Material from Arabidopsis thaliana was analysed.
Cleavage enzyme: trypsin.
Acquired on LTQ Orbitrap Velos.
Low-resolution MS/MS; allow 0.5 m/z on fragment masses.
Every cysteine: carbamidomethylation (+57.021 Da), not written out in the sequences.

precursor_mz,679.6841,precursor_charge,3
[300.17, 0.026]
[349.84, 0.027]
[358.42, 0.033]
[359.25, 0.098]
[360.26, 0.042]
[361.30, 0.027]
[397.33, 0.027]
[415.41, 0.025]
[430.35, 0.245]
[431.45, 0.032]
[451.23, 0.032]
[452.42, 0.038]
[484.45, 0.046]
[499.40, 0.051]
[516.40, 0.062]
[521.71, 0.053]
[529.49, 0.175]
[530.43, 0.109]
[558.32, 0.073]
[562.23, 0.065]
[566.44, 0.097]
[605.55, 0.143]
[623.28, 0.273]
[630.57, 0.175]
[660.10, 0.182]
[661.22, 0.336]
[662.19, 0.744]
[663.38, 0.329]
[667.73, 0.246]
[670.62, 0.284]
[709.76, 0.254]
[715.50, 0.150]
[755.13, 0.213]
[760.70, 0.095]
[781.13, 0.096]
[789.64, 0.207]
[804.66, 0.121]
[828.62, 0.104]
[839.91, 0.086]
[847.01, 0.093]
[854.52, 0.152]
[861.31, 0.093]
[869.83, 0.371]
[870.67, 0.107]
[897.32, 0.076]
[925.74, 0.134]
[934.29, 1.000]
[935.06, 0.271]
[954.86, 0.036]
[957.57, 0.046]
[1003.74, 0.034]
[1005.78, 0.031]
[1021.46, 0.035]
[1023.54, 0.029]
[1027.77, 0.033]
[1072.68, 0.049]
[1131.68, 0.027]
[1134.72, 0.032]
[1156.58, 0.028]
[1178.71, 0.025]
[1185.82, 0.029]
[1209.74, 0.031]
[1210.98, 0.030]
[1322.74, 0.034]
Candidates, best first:
1) AVECCPLHLELWVALAR (confidence 99%)
Formula: C91H145N25O24S2; Intensity explained: 58%; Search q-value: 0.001; Precursor neutral mass: 2036.030 Da
Fragment assignments:
| m/z | ion |
|---|---|
| 934.29 | y15^2 |
| 662.19 | b11^2 |
| 869.83 | y14^2 |
| 661.22 | y11^2 |
| 623.28 | y15^3 |
| 709.76 | y12^2 |
| 430.35 | y4 |
| 755.13 | b12^2 |
| 789.64 | y13^2 |
| 529.49 | y5 |
| 715.50 | y6 |
| 605.55 | b10^2 |
| 804.66 | b13^2 |
| 828.62 | y7 |
| 359.25 | y3 |
| 839.91 | b14^2 |
| 957.57 | y8 |
| 484.45 | b8^2 |
| 1322.74 | b11 |
| 358.42 | y6^2 |
| 431.45 | y4 isotope |
| 1209.74 | b10 |
| 300.17 | b3 |